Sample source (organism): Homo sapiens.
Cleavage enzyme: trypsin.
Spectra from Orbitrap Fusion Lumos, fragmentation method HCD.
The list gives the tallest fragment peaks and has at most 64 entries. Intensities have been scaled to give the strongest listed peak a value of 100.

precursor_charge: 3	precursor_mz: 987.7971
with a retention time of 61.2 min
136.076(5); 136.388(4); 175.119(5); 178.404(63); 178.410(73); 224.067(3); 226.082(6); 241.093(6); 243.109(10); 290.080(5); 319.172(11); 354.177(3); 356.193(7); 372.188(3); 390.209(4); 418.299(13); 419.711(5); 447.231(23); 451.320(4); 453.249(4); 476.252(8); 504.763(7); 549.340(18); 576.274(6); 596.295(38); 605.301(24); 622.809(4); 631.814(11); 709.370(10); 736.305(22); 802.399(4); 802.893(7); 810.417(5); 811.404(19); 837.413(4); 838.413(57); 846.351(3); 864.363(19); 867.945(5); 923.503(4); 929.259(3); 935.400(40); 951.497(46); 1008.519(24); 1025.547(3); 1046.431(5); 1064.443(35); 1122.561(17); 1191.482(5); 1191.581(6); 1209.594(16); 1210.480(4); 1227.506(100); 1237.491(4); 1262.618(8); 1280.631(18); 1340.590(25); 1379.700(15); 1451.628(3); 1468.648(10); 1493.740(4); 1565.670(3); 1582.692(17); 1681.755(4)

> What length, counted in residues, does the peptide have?
Residue count: 24.

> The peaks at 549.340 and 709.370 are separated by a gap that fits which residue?
The spacing comes out at 160.030. That corresponds to cysteine (C) with carbamidomethylation, residue mass 160.031.

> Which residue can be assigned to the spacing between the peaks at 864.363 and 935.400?
The spacing of 71.037 matches alanine (A), whose residue mass is 71.037.

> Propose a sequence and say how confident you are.
[TMTpro]-LMC[Carbamidomethyl]ELGNSAVNQIYEAQC[Carbamidomethyl]EGAGSR (0.99)

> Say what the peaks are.
136.076 imm Y
175.119 y1+
243.109 int NQ
290.080 int C[Carbamidomethyl]E
319.172 y3+
356.193 int NQI
372.188 int LGNS
390.209 y4+
418.299 b1+
447.231 y5+
549.340 b2+
576.274 y6+
709.370 b3+
736.305 y7+
810.417 a4+
838.413 b4+
846.351 y8-H2O+
864.363 y8+
923.503 a5+
935.400 y9+
951.497 b5+
1008.519 b6+
1046.431 y10-H2O+
1064.443 y10+
1122.561 b7+
1191.581 b8-H2O+
1209.594 b8+
1210.480 y11-NH3+
1227.506 y11+
1262.618 b9-H2O+
1280.631 b9+
1340.590 y12+
1379.700 b10+
1451.628 y13-NH3+
1468.648 y13+
1493.740 b11+
1565.670 y14-NH3+
1582.692 y14+
1681.755 y15+

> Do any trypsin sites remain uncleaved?
None were missed.

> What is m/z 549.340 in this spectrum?
Peak m/z 549.340 -> b2+: the first 2 residues (LM), charge 1+.

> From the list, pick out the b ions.
b1, b2, b3, b4, b5, b6, b7, b8, b9, b10 and b11.